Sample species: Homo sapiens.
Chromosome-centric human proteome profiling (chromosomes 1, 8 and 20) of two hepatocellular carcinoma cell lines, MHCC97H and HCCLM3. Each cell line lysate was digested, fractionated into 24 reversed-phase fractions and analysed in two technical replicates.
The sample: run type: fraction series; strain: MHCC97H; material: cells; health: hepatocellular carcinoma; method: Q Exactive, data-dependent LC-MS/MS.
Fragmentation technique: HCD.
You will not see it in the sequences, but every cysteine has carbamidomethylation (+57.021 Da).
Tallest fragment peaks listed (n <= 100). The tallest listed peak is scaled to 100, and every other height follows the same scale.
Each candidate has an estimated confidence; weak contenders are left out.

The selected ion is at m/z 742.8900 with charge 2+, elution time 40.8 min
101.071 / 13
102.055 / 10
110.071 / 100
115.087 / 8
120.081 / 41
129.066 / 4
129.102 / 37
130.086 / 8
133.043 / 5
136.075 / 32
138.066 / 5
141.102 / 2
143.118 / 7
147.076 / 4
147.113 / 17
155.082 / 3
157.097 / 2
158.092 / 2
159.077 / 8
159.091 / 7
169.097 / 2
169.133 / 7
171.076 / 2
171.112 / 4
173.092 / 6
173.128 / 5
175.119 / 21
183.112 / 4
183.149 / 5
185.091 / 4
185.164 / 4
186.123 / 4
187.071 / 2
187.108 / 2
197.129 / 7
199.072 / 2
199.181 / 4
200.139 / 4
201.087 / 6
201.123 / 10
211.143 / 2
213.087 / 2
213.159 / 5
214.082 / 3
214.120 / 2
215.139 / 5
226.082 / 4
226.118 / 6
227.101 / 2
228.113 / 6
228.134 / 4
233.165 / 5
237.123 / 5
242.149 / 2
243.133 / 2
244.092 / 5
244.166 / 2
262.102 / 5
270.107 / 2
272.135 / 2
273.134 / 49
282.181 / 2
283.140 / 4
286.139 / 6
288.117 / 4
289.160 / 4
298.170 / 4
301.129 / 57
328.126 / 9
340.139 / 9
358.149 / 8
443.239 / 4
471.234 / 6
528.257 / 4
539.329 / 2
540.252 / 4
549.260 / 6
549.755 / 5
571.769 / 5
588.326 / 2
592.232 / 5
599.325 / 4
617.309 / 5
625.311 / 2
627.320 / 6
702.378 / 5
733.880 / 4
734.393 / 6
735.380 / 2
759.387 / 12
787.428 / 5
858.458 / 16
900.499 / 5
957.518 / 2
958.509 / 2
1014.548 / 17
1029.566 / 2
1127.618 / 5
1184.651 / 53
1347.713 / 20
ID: HYGLGVVGNWLNR (confidence 0.99)
Modified residues: none; Molecular formula: C68H101N21O17; Monoisotopic mass: 1483.7684 Da; Error: -2.0 ppm; Residues the ladder does not order: W10-L11
Marked peaks: 110.07 H immonium, 129.10 internal GV-CO, 136.08 Y immonium, 143.12 internal GL-CO, 157.10 internal GV, 158.09 y1-NH3, 159.09 W immonium, 171.11 internal GL, 175.12 y1, 200.14 internal LN-CO, 228.13 internal LN, 272.14 y2-NH3, 273.13 a2, 289.16 y2, 301.13 b2, 340.14 b3-H2O, 358.15 b3, 443.24 a4, 471.23 b4, 528.26 b5, 588.33 y4, 599.33 a6, 627.32 b6, 702.38 y5, 733.88 parent-H2O^2+, 759.39 y6, 858.46 y7, 957.52 y8, 1014.55 y9, 1127.62 y10, 1184.65 y11, 1347.71 y12